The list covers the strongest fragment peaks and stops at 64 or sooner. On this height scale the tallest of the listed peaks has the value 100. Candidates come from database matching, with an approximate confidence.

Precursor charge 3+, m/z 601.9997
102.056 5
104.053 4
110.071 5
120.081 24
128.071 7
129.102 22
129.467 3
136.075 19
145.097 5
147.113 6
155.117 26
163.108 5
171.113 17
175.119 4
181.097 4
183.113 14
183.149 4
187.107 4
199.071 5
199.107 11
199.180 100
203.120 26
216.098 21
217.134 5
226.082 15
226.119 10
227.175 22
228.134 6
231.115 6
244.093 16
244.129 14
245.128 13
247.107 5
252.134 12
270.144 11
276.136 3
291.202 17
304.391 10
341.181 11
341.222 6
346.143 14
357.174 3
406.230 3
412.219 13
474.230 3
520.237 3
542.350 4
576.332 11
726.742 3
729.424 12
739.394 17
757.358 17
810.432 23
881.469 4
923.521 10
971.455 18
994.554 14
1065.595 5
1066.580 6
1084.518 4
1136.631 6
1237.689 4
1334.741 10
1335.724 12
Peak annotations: a2 (199.180), F immonium (120.081), b8 (810.432), y1-18 (129.102), b2 (227.175), b7 (739.394), b10 (994.554), internal-TAA (244.129), internal-PTAAA (412.219), internal-PTA-18 (252.134), internal-PTA (270.144), internal-PTAA (341.181), internal-TAA-18 (226.119), y1 (147.113), y11 (1136.631), b3 (341.222), E immonium (102.056), b11 (1065.595), b9 (881.469), M immonium (104.053), internal-INE (357.174), internal-AFG (276.136)
Call: IINEPTAAALAFGMEKK
Reliability: 90%
Mods: none
Bonds covered: 9 of 16
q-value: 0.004
Protein match: Uncharacterized protein (PCOR1329_LOCUS76463, A0ABN9XGD5)
Observed mass: 1802.977 Da

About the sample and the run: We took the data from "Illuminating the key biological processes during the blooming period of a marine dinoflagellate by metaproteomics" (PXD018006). The origin of the sample is Prorocentrum donghaiense. The digest was prepared with trypsin. Instrument: Q Exactive HF, HCD.